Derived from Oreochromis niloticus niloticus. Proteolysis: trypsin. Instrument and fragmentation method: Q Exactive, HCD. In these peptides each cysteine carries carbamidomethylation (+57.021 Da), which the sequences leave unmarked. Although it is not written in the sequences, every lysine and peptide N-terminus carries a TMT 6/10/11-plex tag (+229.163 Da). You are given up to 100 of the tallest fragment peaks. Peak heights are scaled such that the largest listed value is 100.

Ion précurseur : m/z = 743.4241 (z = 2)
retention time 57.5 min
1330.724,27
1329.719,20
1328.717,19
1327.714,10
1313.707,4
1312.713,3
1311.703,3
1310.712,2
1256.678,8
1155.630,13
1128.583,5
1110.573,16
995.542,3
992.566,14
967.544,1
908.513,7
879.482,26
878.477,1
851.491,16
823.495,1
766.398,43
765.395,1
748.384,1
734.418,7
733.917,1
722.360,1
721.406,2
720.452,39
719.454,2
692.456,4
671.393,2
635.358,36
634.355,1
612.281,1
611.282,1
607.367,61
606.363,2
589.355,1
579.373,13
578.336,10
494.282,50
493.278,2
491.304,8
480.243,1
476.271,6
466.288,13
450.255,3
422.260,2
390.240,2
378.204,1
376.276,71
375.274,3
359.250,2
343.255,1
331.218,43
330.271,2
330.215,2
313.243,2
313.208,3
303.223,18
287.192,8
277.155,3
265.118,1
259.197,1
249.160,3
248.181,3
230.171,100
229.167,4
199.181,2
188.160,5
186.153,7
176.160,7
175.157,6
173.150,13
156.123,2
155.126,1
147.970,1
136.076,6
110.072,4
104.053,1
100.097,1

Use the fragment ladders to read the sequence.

Precursor: m/z 743.4241; charge: 2+; neutral mass: 1484.834 Da.

y series read C-terminus first; origin at water plus a proton (19.018):
y1 376.276: +357.258 = K(+229.16)
y2 491.304: +115.028 = D
y3 578.336: +87.032 = S
y4 635.358: +57.022 = G
y5 766.398: +131.040 = M
y6 879.482: +113.084 = L/I
y7 992.566: +113.084 = L/I
y8 1155.630: +163.064 = Y
End of the y ladder to MH+: 330.21 = T with the terminal +229.16

b ladder, read from the N-terminal end, beginning with a proton (1.007):
b1 331.218: +330.211 = T with the terminal +229.16
b2 494.282: +163.064 = Y
b3 607.367: +113.085 = L/I
b4 720.452: +113.085 = L/I
b5 851.491: +131.039 = M
b6 908.513: +57.022 = G
b7 995.542: +87.029 = S
b8 1110.573: +115.031 = D
From the end of the b ladder to the whole peptide (MH+, less water): 357.26 = K(+229.16)

The peptide that matches is TYLIMGSDK, with a calculated mass of 1484.831 Da. Note that the steps do not separate L from I.

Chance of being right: 99%
Peak labels: 104.053 (M immonium) | 136.076 (Y immonium) | 230.171 (intact tag) | 249.160 (int(YL-CO)) | 277.155 (int(YL)) | 303.223 (a_1) | 331.218 (b_1) | 359.250 (y_1-NH3) | 376.276 (y_1) | 390.240 (int(YLI)) | 466.288 (a_2) | 476.271 (b_2-H2O) | 491.304 (y_2) | 494.282 (b_2) | 578.336 (y_3) | 579.373 (a_3) | 589.355 (b_3-H2O) | 607.367 (b_3) | 635.358 (y_4) | 692.456 (a_4) | 720.452 (b_4) | 734.418 (parent-H2O++) | 748.384 (y_5-H2O) | 766.398 (y_5) | 823.495 (a_5) | 851.491 (b_5) | 879.482 (y_6) | 908.513 (b_6) | 967.544 (a_7) | 992.566 (y_7) | 995.542 (b_7) | 1110.573 (b_8) | 1155.630 (y_8)